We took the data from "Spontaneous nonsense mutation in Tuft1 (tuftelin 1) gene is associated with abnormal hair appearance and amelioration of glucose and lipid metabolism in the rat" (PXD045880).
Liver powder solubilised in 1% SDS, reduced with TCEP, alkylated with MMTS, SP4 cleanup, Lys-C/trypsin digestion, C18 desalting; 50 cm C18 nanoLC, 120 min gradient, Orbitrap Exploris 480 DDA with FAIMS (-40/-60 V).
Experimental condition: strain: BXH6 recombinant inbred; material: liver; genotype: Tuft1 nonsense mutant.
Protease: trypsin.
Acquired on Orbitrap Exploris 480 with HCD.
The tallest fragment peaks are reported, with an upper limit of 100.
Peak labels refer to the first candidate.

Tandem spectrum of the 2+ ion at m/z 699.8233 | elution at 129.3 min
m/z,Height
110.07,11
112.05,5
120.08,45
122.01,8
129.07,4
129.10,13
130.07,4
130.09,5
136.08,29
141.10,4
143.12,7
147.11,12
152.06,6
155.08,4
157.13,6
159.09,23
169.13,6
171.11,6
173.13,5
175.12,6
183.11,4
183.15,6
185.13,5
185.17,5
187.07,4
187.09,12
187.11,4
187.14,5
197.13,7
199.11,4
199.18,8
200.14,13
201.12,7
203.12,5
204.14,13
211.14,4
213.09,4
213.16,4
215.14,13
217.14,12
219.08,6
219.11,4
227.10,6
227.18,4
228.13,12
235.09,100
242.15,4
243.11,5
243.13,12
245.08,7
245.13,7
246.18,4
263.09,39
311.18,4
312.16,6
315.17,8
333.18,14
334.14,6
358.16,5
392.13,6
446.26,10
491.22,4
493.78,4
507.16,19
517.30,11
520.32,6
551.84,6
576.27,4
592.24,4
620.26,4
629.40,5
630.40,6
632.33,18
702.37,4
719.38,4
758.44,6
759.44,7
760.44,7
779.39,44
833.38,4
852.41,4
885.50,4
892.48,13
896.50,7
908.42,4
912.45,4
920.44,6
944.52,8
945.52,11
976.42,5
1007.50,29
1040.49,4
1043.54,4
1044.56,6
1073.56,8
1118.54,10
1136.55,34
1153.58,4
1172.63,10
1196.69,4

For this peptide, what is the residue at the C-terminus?
It is lysine (K).

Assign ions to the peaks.
235.09 a2
120.08 F immonium
779.39 y7
263.09 b2
1136.55 y10
1007.50 y9
507.16 b4
632.33 y6
333.18 y3
892.48 y8
215.14 int(LE-CO)
129.10 y1-H2O
204.14 y2
243.13 int(LE)
147.11 y1
517.30 y5
446.26 y4
1118.54 y10-H2O
315.17 y3-H2O
122.01 a1
245.08 b2-H2O
157.13 int(AL-CO)
334.14 int(FDA)
392.13 b3
358.16 int(LED)
185.13 int(AL)
130.09 y1-NH3
187.11 y2-NH3
491.22 int(DIFD)
187.07 int(DA)

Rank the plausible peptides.
* C[+45.9877]LEDIFDALEGK (0.99)

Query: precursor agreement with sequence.
Expected m/z 699.8176; deviation +8.1 ppm.

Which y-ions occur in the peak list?
y1, y2, y3, y4, y5, y6, y7, y8, y9 and y10.